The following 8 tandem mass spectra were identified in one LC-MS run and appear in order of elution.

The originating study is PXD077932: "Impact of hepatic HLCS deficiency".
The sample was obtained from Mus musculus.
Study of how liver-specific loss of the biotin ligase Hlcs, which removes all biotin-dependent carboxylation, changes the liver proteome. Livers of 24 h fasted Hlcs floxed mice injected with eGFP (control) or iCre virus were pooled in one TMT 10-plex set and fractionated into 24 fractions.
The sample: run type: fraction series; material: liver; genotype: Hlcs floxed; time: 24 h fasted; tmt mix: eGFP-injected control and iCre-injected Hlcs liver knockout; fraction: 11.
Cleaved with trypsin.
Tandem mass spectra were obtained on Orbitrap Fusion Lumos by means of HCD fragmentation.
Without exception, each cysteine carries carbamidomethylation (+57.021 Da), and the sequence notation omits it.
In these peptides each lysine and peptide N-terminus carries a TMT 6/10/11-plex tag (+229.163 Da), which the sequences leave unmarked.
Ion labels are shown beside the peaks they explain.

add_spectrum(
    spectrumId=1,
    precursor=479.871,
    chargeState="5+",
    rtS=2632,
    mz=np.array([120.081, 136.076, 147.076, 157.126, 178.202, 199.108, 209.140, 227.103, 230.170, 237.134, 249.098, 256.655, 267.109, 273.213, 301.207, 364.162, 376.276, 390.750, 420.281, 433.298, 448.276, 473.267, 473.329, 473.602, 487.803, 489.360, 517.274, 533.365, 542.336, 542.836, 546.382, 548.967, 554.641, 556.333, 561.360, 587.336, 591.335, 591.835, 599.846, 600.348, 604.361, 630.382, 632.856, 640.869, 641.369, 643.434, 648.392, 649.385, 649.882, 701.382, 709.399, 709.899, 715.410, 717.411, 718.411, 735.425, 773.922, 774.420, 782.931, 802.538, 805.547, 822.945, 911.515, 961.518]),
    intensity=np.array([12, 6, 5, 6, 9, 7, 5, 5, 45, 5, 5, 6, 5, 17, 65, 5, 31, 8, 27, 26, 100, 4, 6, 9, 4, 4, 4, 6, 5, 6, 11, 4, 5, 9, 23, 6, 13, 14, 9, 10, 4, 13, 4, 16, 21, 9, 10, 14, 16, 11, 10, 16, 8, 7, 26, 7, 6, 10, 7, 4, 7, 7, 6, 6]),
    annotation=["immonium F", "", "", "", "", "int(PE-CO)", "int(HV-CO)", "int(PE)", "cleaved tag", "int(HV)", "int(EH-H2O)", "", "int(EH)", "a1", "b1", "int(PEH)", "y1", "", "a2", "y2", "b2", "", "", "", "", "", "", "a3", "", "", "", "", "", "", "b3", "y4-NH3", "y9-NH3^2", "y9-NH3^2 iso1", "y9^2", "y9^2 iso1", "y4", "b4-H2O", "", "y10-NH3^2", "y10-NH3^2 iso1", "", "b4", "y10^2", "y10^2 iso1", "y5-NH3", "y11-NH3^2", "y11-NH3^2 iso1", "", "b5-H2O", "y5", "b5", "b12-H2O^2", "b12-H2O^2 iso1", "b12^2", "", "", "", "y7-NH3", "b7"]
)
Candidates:
- AFLSSPEHVNRPINGNGK [99%]
Formula: C100[13C]8H173N29[15N]2O30
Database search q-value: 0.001

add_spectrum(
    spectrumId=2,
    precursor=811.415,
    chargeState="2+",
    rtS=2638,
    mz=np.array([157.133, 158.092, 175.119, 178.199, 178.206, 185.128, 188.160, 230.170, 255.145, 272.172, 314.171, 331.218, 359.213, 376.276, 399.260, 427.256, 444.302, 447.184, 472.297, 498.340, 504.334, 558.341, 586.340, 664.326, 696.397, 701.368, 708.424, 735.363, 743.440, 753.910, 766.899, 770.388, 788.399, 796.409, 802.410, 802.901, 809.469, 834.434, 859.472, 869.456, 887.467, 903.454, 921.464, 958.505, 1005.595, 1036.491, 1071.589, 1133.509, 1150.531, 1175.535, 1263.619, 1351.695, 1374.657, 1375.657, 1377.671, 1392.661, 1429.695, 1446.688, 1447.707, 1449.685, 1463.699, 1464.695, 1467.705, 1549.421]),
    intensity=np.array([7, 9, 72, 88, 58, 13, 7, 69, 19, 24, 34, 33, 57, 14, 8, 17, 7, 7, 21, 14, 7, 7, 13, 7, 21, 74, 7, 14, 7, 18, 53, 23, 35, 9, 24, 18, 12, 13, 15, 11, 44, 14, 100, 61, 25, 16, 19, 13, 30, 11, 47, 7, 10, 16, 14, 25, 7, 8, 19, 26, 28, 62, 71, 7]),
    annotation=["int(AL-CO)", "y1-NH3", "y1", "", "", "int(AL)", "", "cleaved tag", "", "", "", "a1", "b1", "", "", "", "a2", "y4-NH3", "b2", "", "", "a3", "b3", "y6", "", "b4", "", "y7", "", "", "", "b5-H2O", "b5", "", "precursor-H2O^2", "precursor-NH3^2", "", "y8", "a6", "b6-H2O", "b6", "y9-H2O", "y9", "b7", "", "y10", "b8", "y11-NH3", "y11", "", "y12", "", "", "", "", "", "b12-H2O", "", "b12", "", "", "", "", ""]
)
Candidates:
- ELNDSVALSSSDR [99%]
Formula: C63[13C]4H113N18[15N]O27
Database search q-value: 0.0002

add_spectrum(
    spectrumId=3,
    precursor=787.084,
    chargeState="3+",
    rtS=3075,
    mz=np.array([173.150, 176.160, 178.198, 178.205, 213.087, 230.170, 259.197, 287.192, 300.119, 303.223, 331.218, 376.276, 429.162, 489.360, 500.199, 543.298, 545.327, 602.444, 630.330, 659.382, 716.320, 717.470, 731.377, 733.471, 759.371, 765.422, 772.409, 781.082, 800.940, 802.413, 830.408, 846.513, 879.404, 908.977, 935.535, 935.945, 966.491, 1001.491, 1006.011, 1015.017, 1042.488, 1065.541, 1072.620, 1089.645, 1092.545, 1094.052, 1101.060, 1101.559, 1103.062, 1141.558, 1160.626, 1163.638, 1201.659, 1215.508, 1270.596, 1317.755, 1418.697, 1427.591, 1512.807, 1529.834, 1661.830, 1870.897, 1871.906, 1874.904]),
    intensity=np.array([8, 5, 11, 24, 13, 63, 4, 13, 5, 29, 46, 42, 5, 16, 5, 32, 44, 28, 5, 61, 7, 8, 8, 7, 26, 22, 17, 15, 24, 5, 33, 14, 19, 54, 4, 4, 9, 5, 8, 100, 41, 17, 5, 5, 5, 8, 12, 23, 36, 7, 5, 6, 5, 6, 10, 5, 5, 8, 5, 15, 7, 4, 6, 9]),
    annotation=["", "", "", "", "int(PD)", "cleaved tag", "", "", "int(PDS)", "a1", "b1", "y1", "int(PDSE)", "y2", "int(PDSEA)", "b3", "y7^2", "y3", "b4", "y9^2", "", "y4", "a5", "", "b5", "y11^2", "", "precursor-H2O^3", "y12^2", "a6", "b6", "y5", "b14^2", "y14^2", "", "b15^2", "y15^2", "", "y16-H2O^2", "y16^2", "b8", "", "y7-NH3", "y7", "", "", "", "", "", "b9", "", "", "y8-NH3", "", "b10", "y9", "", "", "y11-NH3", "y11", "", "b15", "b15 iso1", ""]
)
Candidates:
- TPDSEAPDVESREDLIK [99%]
Formula: C95[13C]8H169N23[15N]2O37
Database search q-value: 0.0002

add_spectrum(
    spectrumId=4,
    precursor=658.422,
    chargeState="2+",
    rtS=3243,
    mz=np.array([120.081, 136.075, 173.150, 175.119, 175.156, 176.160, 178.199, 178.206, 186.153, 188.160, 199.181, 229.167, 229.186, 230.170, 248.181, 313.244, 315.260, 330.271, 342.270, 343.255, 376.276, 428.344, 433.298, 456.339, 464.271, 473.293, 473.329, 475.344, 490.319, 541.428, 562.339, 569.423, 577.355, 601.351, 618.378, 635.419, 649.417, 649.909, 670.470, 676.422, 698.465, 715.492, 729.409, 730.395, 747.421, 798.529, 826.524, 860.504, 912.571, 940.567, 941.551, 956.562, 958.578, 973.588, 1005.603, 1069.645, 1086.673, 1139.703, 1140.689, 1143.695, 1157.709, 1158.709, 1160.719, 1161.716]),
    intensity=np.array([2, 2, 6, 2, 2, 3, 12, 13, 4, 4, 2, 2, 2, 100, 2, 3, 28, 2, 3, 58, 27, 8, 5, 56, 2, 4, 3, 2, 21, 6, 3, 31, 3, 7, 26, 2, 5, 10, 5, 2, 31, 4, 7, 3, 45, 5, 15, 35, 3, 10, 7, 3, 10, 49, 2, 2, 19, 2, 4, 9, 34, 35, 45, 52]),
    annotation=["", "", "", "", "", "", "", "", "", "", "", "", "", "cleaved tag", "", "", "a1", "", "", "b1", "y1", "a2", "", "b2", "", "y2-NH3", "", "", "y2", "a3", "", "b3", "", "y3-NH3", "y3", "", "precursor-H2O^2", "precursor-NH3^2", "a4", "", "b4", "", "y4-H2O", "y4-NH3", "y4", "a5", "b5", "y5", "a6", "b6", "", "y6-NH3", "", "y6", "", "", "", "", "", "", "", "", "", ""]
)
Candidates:
- LLIEQNK [99%]
Formula: C54[13C]8H108N12[15N]2O16
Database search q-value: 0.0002

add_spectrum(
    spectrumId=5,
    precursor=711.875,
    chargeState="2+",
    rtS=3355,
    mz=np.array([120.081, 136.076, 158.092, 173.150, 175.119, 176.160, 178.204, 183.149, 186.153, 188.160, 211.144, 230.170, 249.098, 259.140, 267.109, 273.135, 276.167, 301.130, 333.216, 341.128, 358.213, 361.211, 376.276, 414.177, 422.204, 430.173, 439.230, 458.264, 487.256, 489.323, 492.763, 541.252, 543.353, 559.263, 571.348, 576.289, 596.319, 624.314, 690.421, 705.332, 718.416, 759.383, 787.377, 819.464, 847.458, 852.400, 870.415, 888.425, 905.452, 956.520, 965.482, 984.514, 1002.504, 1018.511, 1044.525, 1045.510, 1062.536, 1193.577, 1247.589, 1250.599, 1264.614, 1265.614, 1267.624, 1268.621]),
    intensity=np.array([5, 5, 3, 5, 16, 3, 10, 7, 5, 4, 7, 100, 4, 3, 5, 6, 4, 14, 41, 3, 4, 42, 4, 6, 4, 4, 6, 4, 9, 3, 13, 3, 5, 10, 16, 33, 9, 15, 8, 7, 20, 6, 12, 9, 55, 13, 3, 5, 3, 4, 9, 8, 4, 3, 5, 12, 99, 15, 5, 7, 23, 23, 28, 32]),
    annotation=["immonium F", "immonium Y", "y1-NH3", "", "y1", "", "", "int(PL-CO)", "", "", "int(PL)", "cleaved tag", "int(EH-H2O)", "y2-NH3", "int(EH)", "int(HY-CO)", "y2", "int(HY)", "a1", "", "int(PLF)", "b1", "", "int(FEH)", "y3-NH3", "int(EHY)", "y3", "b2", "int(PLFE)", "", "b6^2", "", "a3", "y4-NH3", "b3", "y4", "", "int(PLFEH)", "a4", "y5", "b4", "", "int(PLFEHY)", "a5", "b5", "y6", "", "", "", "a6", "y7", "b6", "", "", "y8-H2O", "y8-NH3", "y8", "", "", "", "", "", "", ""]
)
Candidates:
- MPLFEHYTR [99%]
Formula: C63[13C]4H100N15[15N]O16S
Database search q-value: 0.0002

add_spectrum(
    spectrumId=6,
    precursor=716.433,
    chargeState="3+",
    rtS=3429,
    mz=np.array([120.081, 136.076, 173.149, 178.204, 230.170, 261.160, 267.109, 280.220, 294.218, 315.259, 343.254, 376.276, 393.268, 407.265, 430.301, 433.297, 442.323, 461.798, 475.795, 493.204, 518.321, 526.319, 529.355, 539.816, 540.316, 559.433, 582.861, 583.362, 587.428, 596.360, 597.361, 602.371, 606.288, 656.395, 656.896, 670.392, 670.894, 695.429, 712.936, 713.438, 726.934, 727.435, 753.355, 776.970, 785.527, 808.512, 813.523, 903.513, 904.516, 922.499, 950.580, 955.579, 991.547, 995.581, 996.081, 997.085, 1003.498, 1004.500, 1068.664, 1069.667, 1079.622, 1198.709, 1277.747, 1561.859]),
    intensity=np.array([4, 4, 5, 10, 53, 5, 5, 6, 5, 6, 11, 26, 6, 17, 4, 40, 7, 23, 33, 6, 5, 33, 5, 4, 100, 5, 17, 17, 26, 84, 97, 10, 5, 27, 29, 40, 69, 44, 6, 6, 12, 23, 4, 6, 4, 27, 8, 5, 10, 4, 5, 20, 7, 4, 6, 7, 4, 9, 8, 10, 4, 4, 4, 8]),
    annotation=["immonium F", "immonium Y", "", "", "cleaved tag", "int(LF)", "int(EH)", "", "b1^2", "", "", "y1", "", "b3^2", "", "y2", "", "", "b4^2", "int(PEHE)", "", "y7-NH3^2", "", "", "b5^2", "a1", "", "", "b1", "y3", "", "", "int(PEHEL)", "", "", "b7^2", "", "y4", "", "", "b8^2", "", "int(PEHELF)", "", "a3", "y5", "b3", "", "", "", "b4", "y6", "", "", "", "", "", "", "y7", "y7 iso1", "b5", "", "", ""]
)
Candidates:
- KPEHELFLVYGK [99%]
Formula: C94[13C]12H166N19[15N]3O24
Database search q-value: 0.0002

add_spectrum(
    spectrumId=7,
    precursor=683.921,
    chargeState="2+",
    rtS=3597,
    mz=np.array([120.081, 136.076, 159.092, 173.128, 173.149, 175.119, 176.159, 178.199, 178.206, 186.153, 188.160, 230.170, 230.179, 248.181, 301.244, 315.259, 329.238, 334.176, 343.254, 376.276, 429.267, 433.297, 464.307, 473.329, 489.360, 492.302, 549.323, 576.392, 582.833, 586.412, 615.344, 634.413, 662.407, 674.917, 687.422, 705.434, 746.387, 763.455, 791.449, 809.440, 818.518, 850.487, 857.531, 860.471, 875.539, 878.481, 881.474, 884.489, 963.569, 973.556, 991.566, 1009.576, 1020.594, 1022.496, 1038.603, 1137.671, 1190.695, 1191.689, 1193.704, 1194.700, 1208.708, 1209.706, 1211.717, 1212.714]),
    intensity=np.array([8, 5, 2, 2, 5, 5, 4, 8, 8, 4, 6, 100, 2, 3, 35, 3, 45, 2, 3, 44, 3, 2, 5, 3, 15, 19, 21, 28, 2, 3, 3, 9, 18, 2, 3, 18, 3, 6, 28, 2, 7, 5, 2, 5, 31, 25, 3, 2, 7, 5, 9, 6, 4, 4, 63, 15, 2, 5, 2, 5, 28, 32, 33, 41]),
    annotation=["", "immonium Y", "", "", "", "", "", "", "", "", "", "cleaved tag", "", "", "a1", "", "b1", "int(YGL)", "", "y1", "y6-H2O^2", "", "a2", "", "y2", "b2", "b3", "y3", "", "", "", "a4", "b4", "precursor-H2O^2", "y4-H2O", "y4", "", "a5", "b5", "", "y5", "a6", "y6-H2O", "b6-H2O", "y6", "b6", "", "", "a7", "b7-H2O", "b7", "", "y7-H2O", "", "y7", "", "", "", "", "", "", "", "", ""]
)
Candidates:
- VYGLESLK [99%]
Formula: C58[13C]8H109N11[15N]2O17
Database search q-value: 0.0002

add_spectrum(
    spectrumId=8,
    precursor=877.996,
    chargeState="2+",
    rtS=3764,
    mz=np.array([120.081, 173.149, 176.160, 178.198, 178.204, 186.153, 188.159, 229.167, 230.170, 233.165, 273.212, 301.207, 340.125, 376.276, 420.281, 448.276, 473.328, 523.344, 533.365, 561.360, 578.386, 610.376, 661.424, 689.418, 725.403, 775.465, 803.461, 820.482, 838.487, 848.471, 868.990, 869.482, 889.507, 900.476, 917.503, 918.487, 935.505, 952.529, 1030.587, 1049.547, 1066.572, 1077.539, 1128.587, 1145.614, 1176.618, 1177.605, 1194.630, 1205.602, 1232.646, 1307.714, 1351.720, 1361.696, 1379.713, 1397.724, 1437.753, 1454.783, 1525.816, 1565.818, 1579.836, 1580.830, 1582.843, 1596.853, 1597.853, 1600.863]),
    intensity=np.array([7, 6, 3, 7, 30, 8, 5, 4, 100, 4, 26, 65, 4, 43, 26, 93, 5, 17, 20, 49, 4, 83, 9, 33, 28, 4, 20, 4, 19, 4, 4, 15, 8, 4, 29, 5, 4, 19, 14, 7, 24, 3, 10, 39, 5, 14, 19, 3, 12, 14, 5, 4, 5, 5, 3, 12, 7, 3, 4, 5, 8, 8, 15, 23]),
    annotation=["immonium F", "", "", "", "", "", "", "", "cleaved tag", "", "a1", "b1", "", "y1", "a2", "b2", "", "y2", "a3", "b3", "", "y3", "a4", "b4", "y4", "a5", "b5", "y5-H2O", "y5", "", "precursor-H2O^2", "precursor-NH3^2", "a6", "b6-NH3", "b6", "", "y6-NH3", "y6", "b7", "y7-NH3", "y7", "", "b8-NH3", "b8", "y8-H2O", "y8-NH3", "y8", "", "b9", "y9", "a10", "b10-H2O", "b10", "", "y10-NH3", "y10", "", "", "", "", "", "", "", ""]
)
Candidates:
- AFIQNNLDSFK [99%]
Formula: C75[13C]8H129N17[15N]2O22
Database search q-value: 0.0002